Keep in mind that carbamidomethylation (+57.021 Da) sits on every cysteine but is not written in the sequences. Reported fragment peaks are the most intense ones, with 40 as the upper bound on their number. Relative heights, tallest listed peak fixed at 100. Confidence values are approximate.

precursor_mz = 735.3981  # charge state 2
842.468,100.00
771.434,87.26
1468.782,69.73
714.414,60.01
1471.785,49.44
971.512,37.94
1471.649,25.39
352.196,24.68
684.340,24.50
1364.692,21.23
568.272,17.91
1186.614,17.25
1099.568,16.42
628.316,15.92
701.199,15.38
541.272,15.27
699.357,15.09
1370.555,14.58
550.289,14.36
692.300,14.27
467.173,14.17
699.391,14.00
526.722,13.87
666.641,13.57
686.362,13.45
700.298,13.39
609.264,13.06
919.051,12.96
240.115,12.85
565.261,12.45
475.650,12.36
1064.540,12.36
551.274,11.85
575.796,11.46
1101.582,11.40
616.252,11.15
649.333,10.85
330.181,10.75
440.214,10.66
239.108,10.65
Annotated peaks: {"y6": 714.414, "y7": 771.434, "y8": 842.468, "y9": 971.512, "y10": 1099.568, "y10²⁺": 550.289, "y11": 1186.614, "b7": 699.357}
Assignment: VALSQEAGPETVLR
How sure: 0.90
Other possibilities: none in contention
Elemental formula: C63H108N18O22 | Precursor error: -4.7 ppm | Backbone bonds with an ion: 6 of 13 | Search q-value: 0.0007 | Observed mass: 1468.782 Da | Residues whose order the peaks leave open: V1-L3, P9-R14

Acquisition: The sample originates from Mus musculus. Sample conditions: material: sperm from caudal epididymis; time: 8 weeks old; multiplexed genotypes: Tmem232 knockout and wild type. The protein sample was treated with trypsin for digestion. Note that the instrument was timsTOF Pro. The peak lists were processed by MaxQuant, which moves fragments of known charge to their 1+ m/z.